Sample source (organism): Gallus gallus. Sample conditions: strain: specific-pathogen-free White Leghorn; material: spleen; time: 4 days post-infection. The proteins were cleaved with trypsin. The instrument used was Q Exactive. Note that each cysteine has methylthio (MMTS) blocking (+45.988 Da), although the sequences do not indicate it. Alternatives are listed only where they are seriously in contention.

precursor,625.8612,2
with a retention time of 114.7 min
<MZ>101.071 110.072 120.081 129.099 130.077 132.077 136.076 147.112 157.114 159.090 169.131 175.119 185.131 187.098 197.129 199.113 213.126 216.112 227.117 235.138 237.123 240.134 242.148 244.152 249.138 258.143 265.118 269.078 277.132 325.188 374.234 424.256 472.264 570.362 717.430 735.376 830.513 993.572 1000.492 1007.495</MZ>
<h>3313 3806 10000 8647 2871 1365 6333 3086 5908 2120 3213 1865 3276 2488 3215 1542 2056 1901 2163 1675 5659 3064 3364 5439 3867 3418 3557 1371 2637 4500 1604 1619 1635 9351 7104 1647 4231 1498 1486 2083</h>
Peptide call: GVTYLFPVQVK
P(correct): 99%
Chemical formula: C61H95N13O15
Intensity explained: 42%
Backbone bonds with an ion: 6 of 10
Protein: RNA helicase (DDX21, A0A8V0ZUQ0)
Location: 151-161
Protein's organism: Gallus gallus
Stretches of unproven order: G1-T3, P7-V8, Q9-V10
Fragment ions:
m/z 147.112: y1
m/z 374.234: y3
m/z 570.362: y5
m/z 717.430: y6
m/z 830.513: y7
m/z 993.572: y8
m/z 258.143: b3
m/z 240.134: b3-18
m/z 325.188: internal PVQ
m/z 424.256: internal PVQV
m/z 101.071: Imm-Q
m/z 120.081: Imm-F
m/z 136.076: Imm-Y